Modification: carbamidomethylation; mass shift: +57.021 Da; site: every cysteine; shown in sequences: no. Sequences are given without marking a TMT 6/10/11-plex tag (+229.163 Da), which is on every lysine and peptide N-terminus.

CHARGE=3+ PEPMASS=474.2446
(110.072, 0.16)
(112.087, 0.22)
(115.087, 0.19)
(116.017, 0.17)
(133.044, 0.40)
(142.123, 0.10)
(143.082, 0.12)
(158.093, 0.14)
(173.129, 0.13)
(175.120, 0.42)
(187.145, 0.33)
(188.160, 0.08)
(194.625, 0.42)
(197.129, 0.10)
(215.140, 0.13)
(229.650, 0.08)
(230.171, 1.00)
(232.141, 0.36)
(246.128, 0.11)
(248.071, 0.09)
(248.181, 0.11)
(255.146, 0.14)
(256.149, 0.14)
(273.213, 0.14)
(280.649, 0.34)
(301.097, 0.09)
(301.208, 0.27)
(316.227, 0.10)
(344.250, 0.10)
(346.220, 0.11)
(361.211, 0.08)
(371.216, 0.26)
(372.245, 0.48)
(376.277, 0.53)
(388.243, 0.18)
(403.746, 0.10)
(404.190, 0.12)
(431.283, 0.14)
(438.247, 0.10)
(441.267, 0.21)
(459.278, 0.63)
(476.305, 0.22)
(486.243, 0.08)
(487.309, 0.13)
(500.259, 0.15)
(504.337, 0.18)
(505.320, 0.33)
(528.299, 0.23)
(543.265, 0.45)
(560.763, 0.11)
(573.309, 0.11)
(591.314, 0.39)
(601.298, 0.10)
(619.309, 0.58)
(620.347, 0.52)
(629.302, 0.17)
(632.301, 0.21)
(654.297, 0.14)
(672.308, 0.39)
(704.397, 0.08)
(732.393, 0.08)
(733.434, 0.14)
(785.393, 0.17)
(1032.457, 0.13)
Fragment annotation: y1 +R (175.12), y2 +G (232.14), y3 +R (388.24), y3^2 (194.63), y5^2 +GD (280.65), y10^2 (560.76), b1 +A (301.21), b2 +A (372.25), b3 +S (459.28), b4 +C (619.31), b5 +L (732.39), y1-NH3 (158.09), y3-NH3 (371.22), y4-NH3 (486.24), y5-NH3 (543.27), y6-NH3 (672.31), y7-NH3 (785.39), y9-NH3 (1032.46), b3-H2O (441.27), b4-H2O (601.30), a1 (273.21), a2 (344.25), a3 (431.28), a4 (591.31), a5 (704.40), internal SC (248.07), Imm-R-NH3 (112.09), Imm-C(cam) (133.04), whole tag (230.17)
Top candidate: AASCLEGDRGR
Estimated confidence: 99%
Next best: none
Chemical formula: C53[13C]4H98N19[15N]O20S
Monoisotopic mass: 1419.7092 Da
Error: +2.0 ppm
Matched intensity: 59%
Taxon: Mus musculus
Neutral mass: 1419.712 Da

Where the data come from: Organism: Mus musculus. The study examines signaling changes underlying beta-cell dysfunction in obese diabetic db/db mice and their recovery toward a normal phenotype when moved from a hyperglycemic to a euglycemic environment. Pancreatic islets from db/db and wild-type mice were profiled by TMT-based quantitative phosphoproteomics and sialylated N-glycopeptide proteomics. Conditions of this sample: strain: C57BL/6J; material: pancreatic islets.